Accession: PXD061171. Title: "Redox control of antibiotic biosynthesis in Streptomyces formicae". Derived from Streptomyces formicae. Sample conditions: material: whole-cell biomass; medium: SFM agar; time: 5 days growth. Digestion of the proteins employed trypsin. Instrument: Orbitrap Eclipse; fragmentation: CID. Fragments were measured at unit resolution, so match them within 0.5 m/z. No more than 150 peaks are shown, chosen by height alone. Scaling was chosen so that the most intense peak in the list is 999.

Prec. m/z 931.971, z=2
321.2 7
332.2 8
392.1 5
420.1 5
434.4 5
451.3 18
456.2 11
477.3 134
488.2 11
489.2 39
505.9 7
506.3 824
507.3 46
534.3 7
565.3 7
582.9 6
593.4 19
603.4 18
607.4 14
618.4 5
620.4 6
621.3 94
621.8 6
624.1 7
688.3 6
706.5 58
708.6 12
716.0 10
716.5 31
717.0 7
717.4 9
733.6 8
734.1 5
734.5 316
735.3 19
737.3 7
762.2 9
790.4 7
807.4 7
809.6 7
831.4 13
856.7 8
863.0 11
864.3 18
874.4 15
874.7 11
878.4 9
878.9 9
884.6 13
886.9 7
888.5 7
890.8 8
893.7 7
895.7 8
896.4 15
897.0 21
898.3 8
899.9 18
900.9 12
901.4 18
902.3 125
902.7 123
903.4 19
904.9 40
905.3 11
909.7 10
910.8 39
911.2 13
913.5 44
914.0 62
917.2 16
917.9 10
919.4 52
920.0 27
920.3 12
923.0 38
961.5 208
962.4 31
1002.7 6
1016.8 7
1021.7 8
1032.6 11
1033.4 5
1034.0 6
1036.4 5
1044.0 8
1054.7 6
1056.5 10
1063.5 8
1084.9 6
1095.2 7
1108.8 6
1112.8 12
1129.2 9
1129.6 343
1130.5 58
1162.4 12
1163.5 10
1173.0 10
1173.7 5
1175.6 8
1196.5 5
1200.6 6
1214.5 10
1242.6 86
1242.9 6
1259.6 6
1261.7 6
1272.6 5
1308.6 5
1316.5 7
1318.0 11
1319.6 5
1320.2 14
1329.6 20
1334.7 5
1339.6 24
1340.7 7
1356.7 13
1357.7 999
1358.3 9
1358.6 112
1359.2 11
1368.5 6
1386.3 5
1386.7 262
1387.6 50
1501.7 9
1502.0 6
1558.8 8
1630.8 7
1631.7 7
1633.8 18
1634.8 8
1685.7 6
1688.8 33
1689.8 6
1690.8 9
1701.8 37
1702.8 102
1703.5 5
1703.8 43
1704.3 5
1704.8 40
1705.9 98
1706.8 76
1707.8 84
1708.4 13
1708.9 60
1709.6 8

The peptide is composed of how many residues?
Number of residues: 15.

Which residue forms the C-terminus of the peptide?
R = arginine.

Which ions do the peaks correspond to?
477.3 → b2
489.2 → y4-NH3
506.3 → y4 or a3
621.3 → y5 or b4
706.5 → a5
716.5 → b5-H2O
734.5 → b5
735.3 → b5 iso1
902.3 → b7
923.0 → precursor-H2O++
961.5 → y8
962.4 → y8 iso1
1129.6 → y10
1130.5 → y10 iso1
1242.6 → y11
1339.6 → b11-H2O
1340.7 → b11-H2O iso1
1357.7 → b11
1386.7 → y13
1387.6 → y13 iso1
1688.8 → b14
1689.8 → b14 iso1

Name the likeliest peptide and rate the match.
[TMTpro]-GDGSLPAPGWDPAYR - 99%

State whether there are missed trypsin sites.
No.

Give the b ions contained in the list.
b2, b5, b7, b11 and b14.

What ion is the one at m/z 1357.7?
m/z 1357.7 is b11: the first 11 residues (GDGSLPAPGWD), charge 1+.